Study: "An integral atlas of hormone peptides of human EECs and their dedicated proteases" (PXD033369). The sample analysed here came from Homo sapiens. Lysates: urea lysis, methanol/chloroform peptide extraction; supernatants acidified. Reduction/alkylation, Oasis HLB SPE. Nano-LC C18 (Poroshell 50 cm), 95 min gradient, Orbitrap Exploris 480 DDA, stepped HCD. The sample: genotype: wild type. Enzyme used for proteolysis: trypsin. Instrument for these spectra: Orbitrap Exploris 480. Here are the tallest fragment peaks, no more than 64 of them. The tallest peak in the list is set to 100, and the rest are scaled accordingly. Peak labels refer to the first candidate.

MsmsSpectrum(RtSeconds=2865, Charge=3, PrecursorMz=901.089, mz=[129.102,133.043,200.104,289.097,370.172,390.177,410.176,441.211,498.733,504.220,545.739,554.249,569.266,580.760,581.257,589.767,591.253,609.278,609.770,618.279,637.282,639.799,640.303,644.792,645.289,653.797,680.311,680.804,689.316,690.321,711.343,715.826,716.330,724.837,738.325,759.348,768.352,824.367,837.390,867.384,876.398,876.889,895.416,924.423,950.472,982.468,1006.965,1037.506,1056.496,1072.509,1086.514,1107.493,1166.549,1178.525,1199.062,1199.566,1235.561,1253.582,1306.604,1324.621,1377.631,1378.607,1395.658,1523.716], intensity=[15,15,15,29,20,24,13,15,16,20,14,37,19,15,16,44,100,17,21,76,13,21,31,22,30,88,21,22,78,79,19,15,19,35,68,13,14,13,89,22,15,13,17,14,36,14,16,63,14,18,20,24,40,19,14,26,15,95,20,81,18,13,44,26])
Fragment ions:
| m/z | ion |
|---|---|
| 390.177 | y3 +HAY |
| 504.220 | y4 +N |
| 591.253 | y5 +S |
| 690.321 | y6 +V |
| 837.390 | y7 +F |
| 950.472 | y8 +L |
| 1037.506 | y9 +S |
| 1166.549 | y10 +E |
| 1253.582 | y11 +S |
| 1324.621 | y12 +A |
| 1395.658 | y13 +A |
| 1523.716 | y15 +GA |
| 982.468 | y20^2 |
| 289.097 | b2 +C[Carbamidomethyl]Q |
| 637.282 | b5 +GKY |
| 738.325 | b6 +T |
| 1107.493 | b10 |
| 554.249 | b10^2 |
| 1178.525 | b11 +A |
| 589.767 | b11^2 |
| 1235.561 | b12 +G |
| 618.279 | b12^2 |
| 653.797 | b13^2 +A |
| 1377.631 | b14 +A |
| 689.316 | b14^2 |
| 724.837 | b15^2 +A |
| 768.352 | b16^2 +S |
| 545.739 | b10-NH3^2 |
| 580.760 | b11-H2O^2 |
| 581.257 | b11-NH3^2 |
| 609.278 | b12-H2O^2 |
| 609.770 | b12-NH3^2 |
| 644.792 | b13-H2O^2 |
| 645.289 | b13-NH3^2 |
| 680.311 | b14-H2O^2 |
| 680.804 | b14-NH3^2 |
| 715.826 | b15-H2O^2 |
| 759.348 | b16-H2O^2 |
| 867.384 | b18-H2O^2 |
| 924.423 | b19-NH3^2 |
| 133.043 | a1 |
| 895.416 | p-NH3^3 |
| 200.104 | int QA |
| 370.172 | int PSGQ |
| 410.176 | int SNHA |
| 441.211 | int PSGQA |
| 716.330 | b15-H2O^2 iso1 |
Candidate: C[Carbamidomethyl]QGKYTPSGQAGAAASESLFVSNHAY
Est. probability: 0.99
Lower-ranked matches: none
Modified residues: carbamidomethylation on C1; Elemental formula: C116H173N33O40S; Monoisotopic mass: 2700.2238 Da; Cleavages seen: 17 of 25; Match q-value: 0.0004; Observed mass: 2700.245 Da; Termini: one end was not made by the enzyme